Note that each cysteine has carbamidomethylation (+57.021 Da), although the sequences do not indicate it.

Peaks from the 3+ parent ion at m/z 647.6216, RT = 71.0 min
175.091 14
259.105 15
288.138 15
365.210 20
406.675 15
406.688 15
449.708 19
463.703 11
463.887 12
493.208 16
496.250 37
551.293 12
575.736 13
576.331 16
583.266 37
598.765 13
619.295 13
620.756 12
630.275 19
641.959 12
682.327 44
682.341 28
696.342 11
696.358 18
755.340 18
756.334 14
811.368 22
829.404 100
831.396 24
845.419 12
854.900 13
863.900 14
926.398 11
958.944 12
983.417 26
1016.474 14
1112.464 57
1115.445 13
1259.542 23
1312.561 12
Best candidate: LCHTALDDGEFWMAFK
Chance of being right: 99%
Competing matches: none found
Modified residues: only the fixed ones; Monoisotopic mass: 1939.8597 Da; Error: -8.6 ppm; Bond coverage: 8 of 15; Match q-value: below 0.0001; Protein: Calpain-9 (CAPN9, O14815); Location: 307-322; Species: Homo sapiens; Observed mass: 1939.843 Da; Stretches of unproven order: L1-A5, M13-K16
Peaks accounted for:
829.404 → y(6)
1112.464 → b(10)
583.266 → b(5)
496.250 → y(4)
682.341 → y(5)
983.417 → b(9)
1259.542 → b(11)
811.368 → b(7)
630.275 → b(11)++
406.688 → y(6)-NH3++
641.959 → prec-NH3+++
926.398 → b(8)
463.703 → b(8)++
696.342 → b(6)

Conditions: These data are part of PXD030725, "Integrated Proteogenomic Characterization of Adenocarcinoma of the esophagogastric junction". The sample was prepared from Homo sapiens. Sample details: material: esophagogastric junction tissue. Proteolysis was carried out with trypsin. The instrument was autoflex.